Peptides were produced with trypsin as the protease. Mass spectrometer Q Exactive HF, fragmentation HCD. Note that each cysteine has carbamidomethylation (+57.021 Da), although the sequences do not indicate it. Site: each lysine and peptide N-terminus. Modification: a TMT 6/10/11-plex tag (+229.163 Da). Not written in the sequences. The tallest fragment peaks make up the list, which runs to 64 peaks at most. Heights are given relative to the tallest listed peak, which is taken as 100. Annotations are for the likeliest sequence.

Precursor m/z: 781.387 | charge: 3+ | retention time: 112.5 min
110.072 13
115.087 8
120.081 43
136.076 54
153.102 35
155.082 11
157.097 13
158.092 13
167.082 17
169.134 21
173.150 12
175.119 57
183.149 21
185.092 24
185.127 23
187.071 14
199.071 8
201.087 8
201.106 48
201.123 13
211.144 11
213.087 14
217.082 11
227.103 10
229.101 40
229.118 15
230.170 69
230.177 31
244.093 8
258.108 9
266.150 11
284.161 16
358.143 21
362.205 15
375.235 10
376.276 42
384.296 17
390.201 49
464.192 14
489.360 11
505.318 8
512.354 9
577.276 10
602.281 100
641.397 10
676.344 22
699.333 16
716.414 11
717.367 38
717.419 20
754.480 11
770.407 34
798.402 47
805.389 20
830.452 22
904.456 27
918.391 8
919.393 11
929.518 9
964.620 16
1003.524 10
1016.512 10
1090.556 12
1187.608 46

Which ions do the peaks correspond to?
{"y1+ +R": 175.119, "y3+ +CE": 464.192, "y4+ +I": 577.276, "y5+ +V": 676.344, "y6+ +E": 805.389, "y7+ +V": 904.456, "y8+ +V": 1003.524, "y9+ +S": 1090.556, "y10+ +P": 1187.608, "b1+ +C": 390.201, "b3+ +PD": 602.281, "b4+ +P": 699.333, "b5+ +V": 798.402, "y1-NH3+": 158.092, "a1+": 362.205, "a5+": 770.407, "internal PSV-H2O": 266.150, "internal PSV": 284.161, "internal PME": 358.143, "cleaved tag": 230.170}

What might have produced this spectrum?
CPDPVPMEPSVVEVICER [99%]

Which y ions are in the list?
y1, y3, y4, y5, y6, y7, y8, y9 and y10.